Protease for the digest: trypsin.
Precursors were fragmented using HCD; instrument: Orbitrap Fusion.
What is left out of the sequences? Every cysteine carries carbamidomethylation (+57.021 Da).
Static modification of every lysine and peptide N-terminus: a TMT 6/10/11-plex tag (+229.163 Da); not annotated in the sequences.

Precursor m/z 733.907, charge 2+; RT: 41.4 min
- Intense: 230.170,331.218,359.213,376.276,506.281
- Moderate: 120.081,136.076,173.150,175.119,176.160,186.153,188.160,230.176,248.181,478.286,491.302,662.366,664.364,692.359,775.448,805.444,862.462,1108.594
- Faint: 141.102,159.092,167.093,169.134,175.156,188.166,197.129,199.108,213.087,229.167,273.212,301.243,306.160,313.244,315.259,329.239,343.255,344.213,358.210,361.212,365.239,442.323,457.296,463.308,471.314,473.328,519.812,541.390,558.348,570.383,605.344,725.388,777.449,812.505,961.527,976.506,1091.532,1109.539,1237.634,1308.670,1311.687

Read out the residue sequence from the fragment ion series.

The precursor ion at m/z 733.907 carries charge 2+, so its neutral mass is 1465.799 Da.

y ions in order from the C-terminus, measured from water plus a proton (19.018):
y1 376.276: +357.258 = K(+229.16)
y2 491.302: +115.026 = D
y3 605.344: +114.042 = N
y4 662.366: +57.022 = G
y5 775.448: +113.082 = L/I
y6 961.527: +186.079 = W
y7 1108.594: +147.067 = F
Beyond the last y ion, up to the whole peptide (MH+): 358.21 = E with the terminal +229.16

Start at 1.007 (a proton) and follow the b series from the N-terminus:
b1 359.213: +358.206 = E with the terminal +229.16
b2 506.281: +147.068 = F
b3 692.359: +186.078 = W
b4 805.444: +113.085 = L/I
b5 862.462: +57.018 = G
b6 976.506: +114.044 = N
b7 1091.532: +115.026 = D
From the final b ion to the whole peptide (MH+ minus water): 357.26 = K(+229.16)

We match the spectrum to EFWLGNDK, calculated mass 1465.797 Da. The masses do not tell L from I, so that choice is not read from the ladders.

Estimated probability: 0.99
Marked peaks: 120.081 Imm-F, 159.092 Imm-W, 230.170 cleaved tag, 331.218 a1, 359.213 b1, 376.276 y1, 478.286 a2, 491.302 y2, 506.281 b2, 605.344 y3, 662.366 y4, 664.364 a3, 692.359 b3, 725.388 parent-NH3^2+, 775.448 y5, 777.449 a4, 805.444 b4, 862.462 b5, 961.527 y6, 976.506 b6, 1091.532 b7, 1108.594 y7